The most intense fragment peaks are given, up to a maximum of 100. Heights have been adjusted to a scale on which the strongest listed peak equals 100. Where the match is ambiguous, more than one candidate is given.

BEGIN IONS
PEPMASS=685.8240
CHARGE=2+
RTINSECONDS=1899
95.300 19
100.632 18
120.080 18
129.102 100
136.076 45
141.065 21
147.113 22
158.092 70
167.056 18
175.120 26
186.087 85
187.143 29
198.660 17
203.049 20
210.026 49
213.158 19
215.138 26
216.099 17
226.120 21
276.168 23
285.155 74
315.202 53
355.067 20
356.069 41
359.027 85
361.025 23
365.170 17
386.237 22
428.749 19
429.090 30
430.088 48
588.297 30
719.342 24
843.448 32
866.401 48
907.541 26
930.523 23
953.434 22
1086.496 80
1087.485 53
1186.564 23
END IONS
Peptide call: NAVGYFMSDAPAK [99%]
PTMs: none | Elemental formula: C61H91N15O19S | Intensity explained: 46% | Protein match: PDZ domain-containing protein (CAUS1442_LOCUS15435, A0A7R9ZTY7) | Residues: 27-39 | Species: Craspedostauros australis | Neutral mass: 1369.633 Da
Explained peaks: 120.08 imm F, 129.10 y1-H2O, 136.08 imm Y, 147.11 y1, 158.09 a2, 186.09 b2, 285.16 b3, 315.20 y3, 386.24 y4, 588.30 y6, 719.34 y7, 866.40 y8, 1086.50 y10

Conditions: The peptides result from digestion with trypsin. The peptides were measured on Q Exactive HF.